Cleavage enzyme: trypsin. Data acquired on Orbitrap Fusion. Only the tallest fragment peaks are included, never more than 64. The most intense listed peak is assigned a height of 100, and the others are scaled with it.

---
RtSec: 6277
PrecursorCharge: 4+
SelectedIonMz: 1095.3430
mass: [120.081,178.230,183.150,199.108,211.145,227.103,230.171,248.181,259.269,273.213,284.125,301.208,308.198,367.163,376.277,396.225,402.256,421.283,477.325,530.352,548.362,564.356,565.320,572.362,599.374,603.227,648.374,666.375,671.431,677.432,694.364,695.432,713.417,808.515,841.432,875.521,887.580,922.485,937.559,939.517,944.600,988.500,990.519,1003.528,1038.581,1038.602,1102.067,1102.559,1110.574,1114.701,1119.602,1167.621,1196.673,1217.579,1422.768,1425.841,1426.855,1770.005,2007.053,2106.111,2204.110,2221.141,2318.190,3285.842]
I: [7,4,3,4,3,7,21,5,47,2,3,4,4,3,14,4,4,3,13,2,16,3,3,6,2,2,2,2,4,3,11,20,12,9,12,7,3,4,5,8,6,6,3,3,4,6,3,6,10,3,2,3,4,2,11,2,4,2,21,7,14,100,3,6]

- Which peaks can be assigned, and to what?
  376.277 y1+ +K(+229.16)
477.325 y2+ +T
548.362 y3+ +A
695.432 y4+ +F
808.515 y5+ +L
937.559 y6+ +E
1038.602 y7+ +T
1196.673 y9+ +GT
1422.768 y11+ +PE
301.208 b1+ +(+229.16)-A
402.256 b2+ +T
565.320 b3+ +Y
694.364 b4+ +E
841.432 b5+ +F
988.500 b6+ +F
1003.528 b13++
1110.574 b15++ +VD
530.352 y3-H2O+
1102.067 b15-NH3++
273.213 a1+
284.125 PEG internal
308.198 PPI internal
421.283 PPIL internal
572.362 K(+229.16)VD internal
671.431 VK(+229.16)VD internal
120.081 F immonium
230.171 whole tag
1102.559 b15-NH3++ isotope

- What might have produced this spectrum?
  (+229.16)-ATYEFFNNEGFVK(+229.16)VDPPILTGSAPEGTTELFATK(+229.16)
Match confidence: high